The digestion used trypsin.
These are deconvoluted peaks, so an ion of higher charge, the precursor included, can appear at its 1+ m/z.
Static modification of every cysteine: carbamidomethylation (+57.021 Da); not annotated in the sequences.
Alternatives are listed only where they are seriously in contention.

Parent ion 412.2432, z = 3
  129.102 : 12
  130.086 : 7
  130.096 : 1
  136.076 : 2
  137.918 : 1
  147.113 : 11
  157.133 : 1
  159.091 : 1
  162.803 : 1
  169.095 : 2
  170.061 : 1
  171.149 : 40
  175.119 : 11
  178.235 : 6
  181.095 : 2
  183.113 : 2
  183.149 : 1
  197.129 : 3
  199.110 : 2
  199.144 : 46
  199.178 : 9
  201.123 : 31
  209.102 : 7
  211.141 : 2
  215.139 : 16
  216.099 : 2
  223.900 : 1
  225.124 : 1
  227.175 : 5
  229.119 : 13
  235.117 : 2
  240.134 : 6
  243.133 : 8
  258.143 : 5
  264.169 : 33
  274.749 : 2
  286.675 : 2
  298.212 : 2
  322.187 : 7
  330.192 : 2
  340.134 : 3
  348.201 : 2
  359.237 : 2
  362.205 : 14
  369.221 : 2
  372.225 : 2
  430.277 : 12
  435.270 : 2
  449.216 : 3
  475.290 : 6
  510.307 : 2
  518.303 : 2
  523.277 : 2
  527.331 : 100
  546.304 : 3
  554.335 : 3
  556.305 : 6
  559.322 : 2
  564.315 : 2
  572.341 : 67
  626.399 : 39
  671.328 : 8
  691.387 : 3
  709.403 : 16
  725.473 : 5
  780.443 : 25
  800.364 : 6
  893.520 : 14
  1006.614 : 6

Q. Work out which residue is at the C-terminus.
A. K = lysine.

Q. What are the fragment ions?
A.
147.113: y1 +K
362.205: y3 +SQ
475.290: y4 +L
572.341: y5 +P
286.675: y5(2+)
709.403: y6 +H
780.443: y7 +A
893.520: y8 +L
1006.614: y9 +L
229.119: b2 +VE
129.102: y1-H2O
130.086: y1-NH3
258.143: y2-NH3
554.335: y5-H2O
691.387: y6-H2O
559.322: y10-H2O(2+)
201.123: a2
298.212: int. LLA
322.187: int. LAH
435.270: int. LLAH

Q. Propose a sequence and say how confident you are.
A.
#1 VELLAHPLSQK (firm, 99%)

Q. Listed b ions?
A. b2.

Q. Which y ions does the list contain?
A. y1, y3, y4, y5, y6, y7, y8 and y9.